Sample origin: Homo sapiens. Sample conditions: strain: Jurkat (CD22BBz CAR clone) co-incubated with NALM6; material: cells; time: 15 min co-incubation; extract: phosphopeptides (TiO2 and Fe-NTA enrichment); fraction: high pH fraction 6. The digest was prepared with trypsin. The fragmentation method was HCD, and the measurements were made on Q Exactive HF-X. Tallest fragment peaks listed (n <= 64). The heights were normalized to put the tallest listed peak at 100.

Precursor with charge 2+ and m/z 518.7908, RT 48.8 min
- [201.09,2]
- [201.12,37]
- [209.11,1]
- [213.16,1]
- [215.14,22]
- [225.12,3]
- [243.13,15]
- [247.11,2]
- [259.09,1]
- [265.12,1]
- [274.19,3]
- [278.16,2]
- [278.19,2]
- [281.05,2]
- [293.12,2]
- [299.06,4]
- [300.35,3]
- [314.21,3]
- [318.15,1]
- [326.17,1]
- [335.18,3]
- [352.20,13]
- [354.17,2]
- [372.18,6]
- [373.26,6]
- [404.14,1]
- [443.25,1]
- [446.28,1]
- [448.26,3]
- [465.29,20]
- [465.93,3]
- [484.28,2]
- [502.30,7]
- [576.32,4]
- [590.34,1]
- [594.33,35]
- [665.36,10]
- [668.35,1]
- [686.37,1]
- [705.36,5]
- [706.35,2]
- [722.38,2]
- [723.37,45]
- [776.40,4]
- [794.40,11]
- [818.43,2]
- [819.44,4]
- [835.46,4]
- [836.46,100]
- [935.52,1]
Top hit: TVLEEIGNR(+6), 99%
Modifications: a heavy SILAC label on R9 | Elemental formula: C37[13C]6H75N13O16 | Theoretical neutral mass: 1035.5656 Da | Precursor error: +1.4 ppm | Share of listed intensity explained: 80% | Bond coverage: 6 of 8 | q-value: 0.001 | Species: Homo sapiens | Order taken from the database: G7-R9
Assigned peaks: y3+ at 352.20, y4+ at 465.29, y5+ at 594.33, y6+ at 723.37, y7+ at 836.46, y8+ at 935.52, b2+ at 201.12, b3+ at 314.21, b4+ at 443.25, y2-NH3+ at 278.16, y3-NH3+ at 335.18, y4-NH3+ at 448.26, y5-H2O+ at 576.32, y6-H2O+ at 705.36, y7-NH3+ at 819.44, internal VL at 213.16, internal LE-CO at 215.14, internal LE-H2O at 225.12, internal LE at 243.13, internal EE at 259.09, internal LEE-H2O at 354.17, internal LEE at 372.18